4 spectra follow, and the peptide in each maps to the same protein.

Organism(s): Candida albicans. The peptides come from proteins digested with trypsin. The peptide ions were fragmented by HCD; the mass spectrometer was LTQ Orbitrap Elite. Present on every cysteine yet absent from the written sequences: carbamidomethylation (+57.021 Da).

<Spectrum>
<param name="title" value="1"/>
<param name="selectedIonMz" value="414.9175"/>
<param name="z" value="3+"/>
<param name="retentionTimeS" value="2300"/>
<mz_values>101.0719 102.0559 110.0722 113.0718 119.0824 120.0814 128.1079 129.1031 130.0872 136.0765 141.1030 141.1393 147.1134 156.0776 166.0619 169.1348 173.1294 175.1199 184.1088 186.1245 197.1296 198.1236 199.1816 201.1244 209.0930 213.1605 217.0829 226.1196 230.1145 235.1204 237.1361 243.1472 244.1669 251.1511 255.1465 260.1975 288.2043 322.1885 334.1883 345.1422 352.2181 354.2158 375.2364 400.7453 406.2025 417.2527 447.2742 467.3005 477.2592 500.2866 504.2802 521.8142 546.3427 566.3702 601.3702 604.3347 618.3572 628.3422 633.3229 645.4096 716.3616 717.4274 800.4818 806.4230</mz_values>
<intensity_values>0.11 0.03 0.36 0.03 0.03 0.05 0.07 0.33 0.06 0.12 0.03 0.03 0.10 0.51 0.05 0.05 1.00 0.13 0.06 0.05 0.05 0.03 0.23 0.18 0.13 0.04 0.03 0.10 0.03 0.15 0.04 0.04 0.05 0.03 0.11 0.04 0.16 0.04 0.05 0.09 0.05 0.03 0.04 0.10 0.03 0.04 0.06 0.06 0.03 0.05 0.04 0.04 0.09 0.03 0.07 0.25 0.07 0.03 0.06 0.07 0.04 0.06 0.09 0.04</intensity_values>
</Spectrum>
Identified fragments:
156.0776	y1 +H
255.1465	y2 +V
354.2158	y3 +V
467.3005	y4 +L
566.3702	y5 +V
352.2181	y6++ +H
800.4818	y7 +P
400.7453	y7++
521.8142	y9++ +NK
201.1244	b2 +SI
237.1361	y2-H2O
173.1294	a2
213.1605	internal VL
235.1204	internal PH
243.1472	internal NK
334.1883	internal PHV
447.2742	internal PHVL
477.2592	internal NKPH
546.3427	internal PHVLV
645.4096	internal PHVLVV
110.0722	immonium H
Assignment: SINKPHVLVVH (firm)

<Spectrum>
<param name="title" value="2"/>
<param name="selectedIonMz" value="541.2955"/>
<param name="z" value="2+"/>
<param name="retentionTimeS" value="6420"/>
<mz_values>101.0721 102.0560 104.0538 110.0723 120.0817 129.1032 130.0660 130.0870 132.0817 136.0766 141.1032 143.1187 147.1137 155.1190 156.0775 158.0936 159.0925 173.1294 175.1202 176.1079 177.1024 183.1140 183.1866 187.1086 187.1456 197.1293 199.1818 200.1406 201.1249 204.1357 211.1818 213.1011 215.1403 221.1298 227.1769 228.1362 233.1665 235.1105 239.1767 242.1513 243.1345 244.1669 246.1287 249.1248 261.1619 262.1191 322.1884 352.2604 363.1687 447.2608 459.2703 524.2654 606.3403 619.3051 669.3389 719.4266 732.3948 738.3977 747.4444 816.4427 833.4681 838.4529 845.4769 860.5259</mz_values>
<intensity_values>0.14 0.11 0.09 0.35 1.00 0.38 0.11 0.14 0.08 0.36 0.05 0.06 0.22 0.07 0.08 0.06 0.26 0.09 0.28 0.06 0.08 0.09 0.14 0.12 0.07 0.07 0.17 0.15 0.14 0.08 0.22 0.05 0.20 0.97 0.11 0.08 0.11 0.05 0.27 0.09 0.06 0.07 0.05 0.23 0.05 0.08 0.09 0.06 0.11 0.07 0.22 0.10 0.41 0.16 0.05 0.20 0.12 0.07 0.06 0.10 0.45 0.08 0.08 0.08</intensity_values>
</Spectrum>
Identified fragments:
175.1202	y1 +R
459.2703	y4 +ANV
606.3403	y5 +F
719.4266	y6 +L
833.4681	y7 +N
249.1248	b2 +TF
363.1687	b3 +N
158.0936	y1-NH3
816.4427	y7-NH3
221.1298	a2
120.0817	immonium F
Assignment: TFNLFANVR (firm)

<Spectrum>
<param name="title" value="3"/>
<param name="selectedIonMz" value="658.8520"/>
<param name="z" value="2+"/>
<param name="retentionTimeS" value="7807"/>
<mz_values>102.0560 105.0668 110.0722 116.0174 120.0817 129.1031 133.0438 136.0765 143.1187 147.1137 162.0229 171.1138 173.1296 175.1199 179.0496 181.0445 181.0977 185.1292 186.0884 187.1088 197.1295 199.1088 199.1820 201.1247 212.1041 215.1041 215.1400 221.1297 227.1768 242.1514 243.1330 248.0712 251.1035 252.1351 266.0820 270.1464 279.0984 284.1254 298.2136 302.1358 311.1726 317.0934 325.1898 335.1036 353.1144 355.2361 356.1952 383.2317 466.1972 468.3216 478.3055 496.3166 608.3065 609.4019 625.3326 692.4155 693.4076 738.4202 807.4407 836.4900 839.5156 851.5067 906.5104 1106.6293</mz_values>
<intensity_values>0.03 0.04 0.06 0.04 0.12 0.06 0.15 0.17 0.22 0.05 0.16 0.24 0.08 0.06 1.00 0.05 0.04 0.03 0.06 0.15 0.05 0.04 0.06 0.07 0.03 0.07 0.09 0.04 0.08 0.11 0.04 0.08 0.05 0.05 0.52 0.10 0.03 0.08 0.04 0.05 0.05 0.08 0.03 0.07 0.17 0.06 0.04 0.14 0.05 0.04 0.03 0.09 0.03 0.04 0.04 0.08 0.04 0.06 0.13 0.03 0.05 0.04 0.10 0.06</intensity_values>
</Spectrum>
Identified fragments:
179.0496	y1 +C
266.0820	y2 +S
353.1144	y3 +S
466.1972	y4 +L
171.1138	b2 +GL
242.1514	b3 +A
356.1952	b4 +N
625.3326	b7 +PTA
738.4202	b8 +L
851.5067	b9 +L
248.0712	y2-H2O
335.1036	y3-H2O
608.3065	b7-NH3
143.1187	a2
173.1296	internal LS-CO
181.0977	internal PT-H2O
185.1292	internal LA
186.0884	internal AN
199.1088	internal PT
199.1820	internal LL-CO
201.1247	internal LS
212.1041	internal NP
227.1768	internal LL
252.1351	internal PTA-H2O
270.1464	internal PTA
298.2136	internal ALL
383.2317	internal PTAL
496.3166	internal PTALL
609.4019	internal PTALLL
133.0438	immonium C(cam)
Assignment: GLANPTALLLSSC (firm)

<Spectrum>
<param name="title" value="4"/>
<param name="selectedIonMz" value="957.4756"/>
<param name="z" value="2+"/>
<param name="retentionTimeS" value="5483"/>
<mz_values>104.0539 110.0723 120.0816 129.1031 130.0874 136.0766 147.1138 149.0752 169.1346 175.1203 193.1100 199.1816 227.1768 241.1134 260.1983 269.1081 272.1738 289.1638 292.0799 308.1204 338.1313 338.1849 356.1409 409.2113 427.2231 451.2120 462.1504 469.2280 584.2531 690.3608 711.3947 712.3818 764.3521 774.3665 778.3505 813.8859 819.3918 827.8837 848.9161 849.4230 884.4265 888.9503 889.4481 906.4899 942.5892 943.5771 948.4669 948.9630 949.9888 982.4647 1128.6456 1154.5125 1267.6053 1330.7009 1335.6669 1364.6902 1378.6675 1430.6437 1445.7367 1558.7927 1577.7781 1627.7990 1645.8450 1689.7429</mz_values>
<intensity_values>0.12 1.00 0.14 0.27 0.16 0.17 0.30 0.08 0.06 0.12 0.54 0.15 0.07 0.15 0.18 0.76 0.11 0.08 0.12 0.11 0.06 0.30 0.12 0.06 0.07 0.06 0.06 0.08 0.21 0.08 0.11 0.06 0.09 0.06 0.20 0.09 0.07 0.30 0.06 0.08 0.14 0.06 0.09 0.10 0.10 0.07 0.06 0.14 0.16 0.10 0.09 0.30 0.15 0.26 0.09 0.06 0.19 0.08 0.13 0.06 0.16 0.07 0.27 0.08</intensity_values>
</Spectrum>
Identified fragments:
147.1138	y1 +K
260.1983	y2 +L
1128.6456	y10
1330.7009	y12 +SD
1445.7367	y13 +N[Deamidated]
1645.8450	y15 +SL
888.9503	y16++ +M
269.1081	b2 +HM
356.1409	b3 +S
469.2280	b4 +L
584.2531	b5 +N[Deamidated]
778.3505	b14++
827.8837	b15++ +V
884.4265	b16++ +L
129.1031	y1-H2O
130.0874	y1-NH3
338.1313	b3-H2O
451.2120	b4-H2O
241.1134	a2
948.4669	prec-H2O++
948.9630	prec-NH3++
104.0539	immonium M
110.0723	immonium H
889.4481	y16++ M+1
Assignment: HMSLN[Deamidated]SDADRIENAVLK (firm)

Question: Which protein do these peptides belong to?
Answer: Isocitrate dehydrogenase [NAD] subunit 2, mitochondrial (IDH2, A0A1D8PGS5).

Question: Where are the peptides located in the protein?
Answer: TFNLFANVR (122-130), SINKPHVLVVH (194-204), GLANPTALLLSSC (306-318), HMSLNSDADRIENAVLK (323-339).

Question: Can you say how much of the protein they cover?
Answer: The protein has 369 residues and they cover 50 of them (14%).